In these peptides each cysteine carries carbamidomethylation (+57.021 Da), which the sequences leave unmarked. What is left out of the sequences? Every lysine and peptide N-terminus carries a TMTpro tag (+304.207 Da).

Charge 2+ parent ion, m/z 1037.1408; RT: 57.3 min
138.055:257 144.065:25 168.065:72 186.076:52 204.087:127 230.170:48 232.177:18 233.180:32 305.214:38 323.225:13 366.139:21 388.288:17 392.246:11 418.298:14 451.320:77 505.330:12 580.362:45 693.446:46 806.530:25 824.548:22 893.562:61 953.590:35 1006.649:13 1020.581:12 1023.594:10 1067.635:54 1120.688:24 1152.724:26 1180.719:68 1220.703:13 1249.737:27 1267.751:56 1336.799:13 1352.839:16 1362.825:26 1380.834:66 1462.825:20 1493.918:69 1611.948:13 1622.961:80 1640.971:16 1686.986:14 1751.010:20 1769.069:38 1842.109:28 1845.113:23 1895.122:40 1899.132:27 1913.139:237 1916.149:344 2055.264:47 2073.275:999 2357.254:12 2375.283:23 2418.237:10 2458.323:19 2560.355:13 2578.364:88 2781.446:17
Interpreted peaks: 2073.275 [parent] | 1622.961 [b9] | 451.320 [y1] | 1493.918 [b8] | 1180.719 [b5] | 1380.834 [b7] | 893.562 [y5] | 1267.751 [b6] | 1067.635 [b4] | 693.446 [y3] | 580.362 [y2] | 305.214 [intact tag] | 953.590 [b3] | 1249.737 [y8] | 1152.724 [a5] | 1362.825 [b7-H2O] | 806.530 [y4] | 1120.688 [y7] | 824.548 [b2] | 1352.839 [a7] | 1006.649 [y6] | 392.246 [b1]
Peptide: SKENISLLEK
Conf.: 0.99
Formula: C74[13C]21H164N16[15N]6O27
Monoisotopic mass: 2072.2663 Da
Intensity explained: 51%
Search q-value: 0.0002
Taxon: Rattus norvegicus
Precursor neutral mass: 2072.267 Da

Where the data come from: This sample is of Rattus norvegicus origin. Conditions of this sample: material: hippocampus; time: aged (70 weeks old at start); tmt mix: ethanol gavage and water gavage rats; fraction: 10. The proteins had been digested by trypsin. Acquired on Q Exactive HF.